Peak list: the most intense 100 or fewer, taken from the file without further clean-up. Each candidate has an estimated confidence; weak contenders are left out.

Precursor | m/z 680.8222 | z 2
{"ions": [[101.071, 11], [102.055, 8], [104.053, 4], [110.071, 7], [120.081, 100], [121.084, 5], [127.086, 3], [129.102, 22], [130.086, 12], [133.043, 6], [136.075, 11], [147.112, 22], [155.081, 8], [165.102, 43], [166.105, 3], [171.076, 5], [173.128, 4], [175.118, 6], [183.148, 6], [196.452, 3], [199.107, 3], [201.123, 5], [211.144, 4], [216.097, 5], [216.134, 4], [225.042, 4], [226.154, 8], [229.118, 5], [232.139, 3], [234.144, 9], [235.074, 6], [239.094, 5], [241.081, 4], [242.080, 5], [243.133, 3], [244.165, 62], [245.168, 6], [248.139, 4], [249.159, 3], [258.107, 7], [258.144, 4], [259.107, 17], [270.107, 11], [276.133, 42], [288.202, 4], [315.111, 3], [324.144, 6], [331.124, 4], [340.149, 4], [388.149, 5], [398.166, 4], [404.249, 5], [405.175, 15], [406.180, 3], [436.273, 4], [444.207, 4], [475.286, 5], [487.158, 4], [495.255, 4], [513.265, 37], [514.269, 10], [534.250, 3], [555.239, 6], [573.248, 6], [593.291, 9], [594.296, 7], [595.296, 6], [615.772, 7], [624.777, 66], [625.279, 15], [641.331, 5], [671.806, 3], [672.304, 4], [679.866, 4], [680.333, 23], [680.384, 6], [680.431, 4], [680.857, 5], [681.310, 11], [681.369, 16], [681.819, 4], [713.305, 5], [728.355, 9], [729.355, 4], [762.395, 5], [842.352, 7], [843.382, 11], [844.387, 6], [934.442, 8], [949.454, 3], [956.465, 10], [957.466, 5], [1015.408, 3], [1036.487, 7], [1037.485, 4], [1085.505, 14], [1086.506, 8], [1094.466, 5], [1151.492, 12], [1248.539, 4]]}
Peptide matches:
* FQELDSQPGDPK | very strong
Monoisotopic mass: 1359.6307 Da | Precursor error: -0.6 ppm | Cleavages seen: 7 of 11 | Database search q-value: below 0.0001 | Protein's organism: Sparus aurata | Stretches of unproven order: F1-Q2, S6-Q7, P8-D10
Explained peaks: 120.081 F immonium; 244.165 y2; 276.133 b2; 513.265 y5; 129.102 y1-H2O; 147.112 y1; 259.107 b2-NH3; 405.175 b3; 1085.505 y10; 130.086 y1-NH3; 843.382 y8; 270.107 internal PGD; 101.071 Q immonium; 514.269 y5 13C; 956.465 y9; 728.355 y7; 226.154 y2-H2O; 1086.506 y10 13C; 155.081 internal PG; 102.055 E immonium; 258.107 internal QE; 844.387 y8 13C; 245.168 y2 13C; 121.084 F immonium 13C; 201.123 internal LD-CO; 216.097 internal SQ; 957.466 y9 13C; 229.118 internal LD; 388.149 b3-NH3; 672.304 p-NH3(2+); 444.207 internal LDSQ; 729.355 y7 13C; 248.139 a2; 398.166 internal QPGD; 495.255 y5-H2O; 331.124 internal DSQ; 406.180 b3 13C; 534.250 y10-H2O(2+); 127.086 internal PG-CO; 243.133 internal EL
Probably co-isolated: IPGC[Carbamidomethyl]GDSEAAGLSK (2+, m/z 681.32): 211.144 b2; 234.144 y2; 404.249 y4; 475.286 y5; 762.395 y8; 934.442 y10; 1015.408 b11; 1151.492 y12

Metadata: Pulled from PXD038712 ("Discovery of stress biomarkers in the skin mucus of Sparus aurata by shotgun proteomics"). Sample: Sparus aurata. Sample conditions: material: skin mucus; treatment: repeated net-handling. Proteolysis: trypsin. Tandem mass spectra were obtained on Q Exactive.